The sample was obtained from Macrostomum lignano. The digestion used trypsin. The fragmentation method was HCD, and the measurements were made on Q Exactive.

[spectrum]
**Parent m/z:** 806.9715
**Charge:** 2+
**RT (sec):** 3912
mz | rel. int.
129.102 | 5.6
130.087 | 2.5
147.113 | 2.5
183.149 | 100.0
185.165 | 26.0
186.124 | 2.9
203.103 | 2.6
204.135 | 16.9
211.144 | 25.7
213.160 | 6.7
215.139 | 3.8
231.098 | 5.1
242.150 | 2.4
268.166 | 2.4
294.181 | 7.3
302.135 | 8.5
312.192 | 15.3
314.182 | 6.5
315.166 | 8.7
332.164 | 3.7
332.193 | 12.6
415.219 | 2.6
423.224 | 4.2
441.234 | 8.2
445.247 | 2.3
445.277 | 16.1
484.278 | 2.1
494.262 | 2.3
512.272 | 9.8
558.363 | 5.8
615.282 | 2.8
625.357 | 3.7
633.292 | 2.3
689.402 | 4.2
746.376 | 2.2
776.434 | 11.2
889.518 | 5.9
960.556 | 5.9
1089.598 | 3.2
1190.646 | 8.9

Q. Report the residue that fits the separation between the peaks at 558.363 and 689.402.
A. The spacing comes out at 131.039. That corresponds to methionine (M), residue mass 131.040.

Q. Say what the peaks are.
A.
ion	m/z
y1+	147.113
y2+	204.135
y3+	332.193
y4+	445.277
y5+	558.363
y6+	689.402
y7+	776.434
y8+	889.518
y9+	960.556
y10+	1089.598
y11+	1190.646
b2+	213.160
y1-H2O+	129.102
y1-NH3+	130.087
y2-H2O+	186.124
y3-H2O+	314.182
y3-NH3+	315.166
a2+	185.165
internal-PIT-H2O	294.181
internal-TEA	302.135
internal-PIT	312.192
internal-LSM	332.164
internal-ITEA	415.219
internal-PITE	441.234
internal-LSMI	445.247
internal-PITEA	512.272
internal-PITEAL	625.357

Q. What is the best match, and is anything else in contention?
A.
- LVPITEALSMILQGK - 0.99

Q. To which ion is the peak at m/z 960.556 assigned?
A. m/z 960.556 is identified as y9+, representing the last 9 residues (ALSMILQGK), charge 1+.